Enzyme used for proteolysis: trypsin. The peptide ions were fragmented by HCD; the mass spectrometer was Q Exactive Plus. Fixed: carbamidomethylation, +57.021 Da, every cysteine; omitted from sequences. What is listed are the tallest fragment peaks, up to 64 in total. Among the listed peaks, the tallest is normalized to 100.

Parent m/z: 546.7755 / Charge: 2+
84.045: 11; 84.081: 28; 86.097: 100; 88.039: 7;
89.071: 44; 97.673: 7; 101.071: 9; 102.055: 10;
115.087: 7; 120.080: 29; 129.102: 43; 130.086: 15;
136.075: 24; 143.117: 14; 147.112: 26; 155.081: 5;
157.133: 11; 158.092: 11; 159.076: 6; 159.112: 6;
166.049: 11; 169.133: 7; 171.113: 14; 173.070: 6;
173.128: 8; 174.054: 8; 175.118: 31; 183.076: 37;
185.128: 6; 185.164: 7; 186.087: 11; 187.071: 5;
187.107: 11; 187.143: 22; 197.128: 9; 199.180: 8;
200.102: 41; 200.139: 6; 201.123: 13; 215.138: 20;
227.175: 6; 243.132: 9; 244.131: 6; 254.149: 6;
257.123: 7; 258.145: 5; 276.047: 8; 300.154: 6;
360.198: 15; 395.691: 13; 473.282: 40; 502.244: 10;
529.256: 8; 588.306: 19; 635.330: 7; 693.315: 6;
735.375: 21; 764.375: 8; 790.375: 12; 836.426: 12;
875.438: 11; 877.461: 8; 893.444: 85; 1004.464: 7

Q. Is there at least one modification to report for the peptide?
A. No, nothing to report.

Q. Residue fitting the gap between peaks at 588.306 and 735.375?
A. The spacing comes out at 147.069. That corresponds to phenylalanine (F), residue mass 147.068.

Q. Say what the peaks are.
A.
y(1) +R 175.118
y(3) +GQ 360.198
y(4) +L 473.282
y(5) +D 588.306
y(6) +F 735.375
y(7) +T 836.426
y(8) +G 893.444
b(2) +AQ 200.102
b(3) +G 257.123
b(8) 790.375
y(1)-NH3 158.092
y(8)-H2O 875.438
y(9)-H2O++ 502.244
b(2)-NH3 183.076
internal LG-CO 143.117
internal GT 159.076
internal LG 171.113
internal QG 186.087
immonium Q-NH3 84.045
immonium L/I 86.097
immonium D 88.039
immonium Q 101.071
immonium F 120.080

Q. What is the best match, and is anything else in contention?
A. AQGTFDLGQR
Confidence: confident, 99%